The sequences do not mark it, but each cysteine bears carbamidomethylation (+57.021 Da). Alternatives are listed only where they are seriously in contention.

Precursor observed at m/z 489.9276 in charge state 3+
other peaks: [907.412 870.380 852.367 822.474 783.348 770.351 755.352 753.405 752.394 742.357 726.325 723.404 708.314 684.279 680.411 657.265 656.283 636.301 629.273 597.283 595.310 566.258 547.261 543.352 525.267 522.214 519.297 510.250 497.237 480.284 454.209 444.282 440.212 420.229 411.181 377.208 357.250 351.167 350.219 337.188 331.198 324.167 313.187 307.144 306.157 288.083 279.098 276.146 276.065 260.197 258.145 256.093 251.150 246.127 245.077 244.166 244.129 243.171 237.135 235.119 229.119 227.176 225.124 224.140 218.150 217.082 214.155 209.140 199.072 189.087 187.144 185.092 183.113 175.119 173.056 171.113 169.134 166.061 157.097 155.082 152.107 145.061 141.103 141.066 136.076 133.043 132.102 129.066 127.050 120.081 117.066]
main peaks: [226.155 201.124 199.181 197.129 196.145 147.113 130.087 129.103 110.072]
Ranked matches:
1) QLGSECLHVSPKI (confident, 99%)
PTMs: only the fixed ones
Formula: C63H106N18O20S
Cleavages seen: 6 of 12
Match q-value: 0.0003
Species: Mus musculus
Neutral mass: 1466.761 Da
Fragment assignments: immonium H (110.07); y(1) (132.10); immonium C(cam) (133.04); a(2) (214.16); b(2)-18 (224.14); b(2)-17 (225.12); y(2)-17 (243.17); y(2) (260.20); y(3) (357.25); y(4) (444.28); b(8)-18^2+ (454.21); b(5)-18 (497.24); y(5) (543.35); b(10)-18^2+ (547.26); b(6)-18 (657.27); y(6) (680.41); b(7)-18 (770.35); b(8)-18 (907.41)

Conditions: Sample source (organism): Mus musculus. The peptides come from proteins digested with trypsin. Peptides were fragmented with HCD and the spectra were recorded on Q Exactive HF.